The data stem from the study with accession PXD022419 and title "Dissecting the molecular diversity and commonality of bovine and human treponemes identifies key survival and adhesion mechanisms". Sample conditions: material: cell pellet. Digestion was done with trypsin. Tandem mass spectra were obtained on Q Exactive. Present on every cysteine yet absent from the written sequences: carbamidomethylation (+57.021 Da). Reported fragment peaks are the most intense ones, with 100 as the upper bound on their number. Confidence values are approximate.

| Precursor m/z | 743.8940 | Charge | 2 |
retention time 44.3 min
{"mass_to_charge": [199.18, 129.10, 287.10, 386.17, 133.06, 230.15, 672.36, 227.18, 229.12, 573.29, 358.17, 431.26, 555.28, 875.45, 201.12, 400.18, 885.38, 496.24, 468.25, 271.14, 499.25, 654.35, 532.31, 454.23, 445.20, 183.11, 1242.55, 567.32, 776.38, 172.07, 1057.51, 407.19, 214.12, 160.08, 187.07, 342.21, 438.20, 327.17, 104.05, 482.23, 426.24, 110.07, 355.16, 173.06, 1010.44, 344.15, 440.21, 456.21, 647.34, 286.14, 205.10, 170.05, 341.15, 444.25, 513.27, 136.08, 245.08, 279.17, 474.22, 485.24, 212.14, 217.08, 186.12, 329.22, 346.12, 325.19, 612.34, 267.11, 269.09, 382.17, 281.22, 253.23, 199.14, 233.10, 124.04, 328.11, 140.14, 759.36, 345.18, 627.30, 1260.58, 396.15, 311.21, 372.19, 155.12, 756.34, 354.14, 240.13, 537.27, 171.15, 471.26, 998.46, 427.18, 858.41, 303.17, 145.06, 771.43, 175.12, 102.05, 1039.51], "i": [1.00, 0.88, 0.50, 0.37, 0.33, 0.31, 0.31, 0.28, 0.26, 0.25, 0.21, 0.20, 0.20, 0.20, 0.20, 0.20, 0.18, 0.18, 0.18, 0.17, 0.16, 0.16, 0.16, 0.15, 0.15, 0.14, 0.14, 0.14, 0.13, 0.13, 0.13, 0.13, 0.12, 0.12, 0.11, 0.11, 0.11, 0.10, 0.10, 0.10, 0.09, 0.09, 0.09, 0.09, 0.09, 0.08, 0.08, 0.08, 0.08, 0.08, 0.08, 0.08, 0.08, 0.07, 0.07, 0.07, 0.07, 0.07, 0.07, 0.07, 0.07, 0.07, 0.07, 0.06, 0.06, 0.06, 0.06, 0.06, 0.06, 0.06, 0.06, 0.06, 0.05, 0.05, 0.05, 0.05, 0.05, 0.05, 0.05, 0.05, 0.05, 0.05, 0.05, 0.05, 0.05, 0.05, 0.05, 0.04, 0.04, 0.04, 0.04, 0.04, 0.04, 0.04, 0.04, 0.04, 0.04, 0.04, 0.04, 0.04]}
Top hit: ILDGNVVEDTKVNA
Match confidence: very strong, 99%
Also possible: -
PTMs: none; Molecular formula: C63H107N17O24; Calculated monoisotopic mass: 1485.7675 Da; Source protein: ABC transporter domain-containing protein (HMPREF9195_02079, A0AA87NKK6); Precursor neutral mass: 1485.773 Da; Residues the ladder does not order: G4-N5, V12-A14
Fragment annotation: 102.05 = E immonium | 187.07 = y2-NH3 | 199.18 = a2 | 227.18 = b2 | 271.14 = internal GNV | 286.14 = y3-NH3 | 287.10 = internal DGN | 303.17 = y3 | 311.21 = internal TKV-H2O | 327.17 = internal DTK-H2O | 328.11 = internal EDT-H2O | 329.22 = internal TKV | 342.21 = b3 | 344.15 = internal VED | 345.18 = internal DTK | 346.12 = internal EDT | 386.17 = internal DGNV | 400.18 = internal LDGN | 431.26 = y4 | 444.25 = internal DTKV | 445.20 = internal VEDT | 474.22 = internal EDTK | 496.24 = b5-NH3 | 513.27 = b5 | 532.31 = y5 | 573.29 = y11++ | 612.34 = b6 | 647.34 = y6 | 759.36 = y7-NH3 | 776.38 = y7 | 858.41 = y8-NH3 | 875.45 = y8 | 1039.51 = b10-NH3